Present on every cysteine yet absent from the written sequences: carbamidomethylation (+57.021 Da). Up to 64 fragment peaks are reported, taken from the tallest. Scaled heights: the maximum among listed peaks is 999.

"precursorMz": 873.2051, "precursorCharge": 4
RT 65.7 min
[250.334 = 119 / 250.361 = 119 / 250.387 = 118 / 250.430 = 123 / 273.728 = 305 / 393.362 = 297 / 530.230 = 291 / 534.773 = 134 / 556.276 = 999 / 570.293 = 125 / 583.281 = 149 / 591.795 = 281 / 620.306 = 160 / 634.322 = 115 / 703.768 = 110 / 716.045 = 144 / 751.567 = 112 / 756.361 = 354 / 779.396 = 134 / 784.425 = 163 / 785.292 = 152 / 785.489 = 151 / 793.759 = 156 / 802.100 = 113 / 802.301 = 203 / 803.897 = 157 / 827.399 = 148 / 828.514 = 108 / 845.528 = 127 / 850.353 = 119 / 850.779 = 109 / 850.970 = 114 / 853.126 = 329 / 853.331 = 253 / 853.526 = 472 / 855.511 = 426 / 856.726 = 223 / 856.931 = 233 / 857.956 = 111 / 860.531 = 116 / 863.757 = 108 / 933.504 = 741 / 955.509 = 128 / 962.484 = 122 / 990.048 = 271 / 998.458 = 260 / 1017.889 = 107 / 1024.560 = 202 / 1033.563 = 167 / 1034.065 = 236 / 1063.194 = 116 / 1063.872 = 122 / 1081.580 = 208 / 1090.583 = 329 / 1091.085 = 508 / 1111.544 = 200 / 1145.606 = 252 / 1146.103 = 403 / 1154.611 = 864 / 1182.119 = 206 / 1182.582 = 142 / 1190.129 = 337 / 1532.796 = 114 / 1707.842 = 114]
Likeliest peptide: none found
Measured neutral mass: 3488.791 Da

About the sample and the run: The digestion used trypsin. Acquisition: CID on LTQ Orbitrap.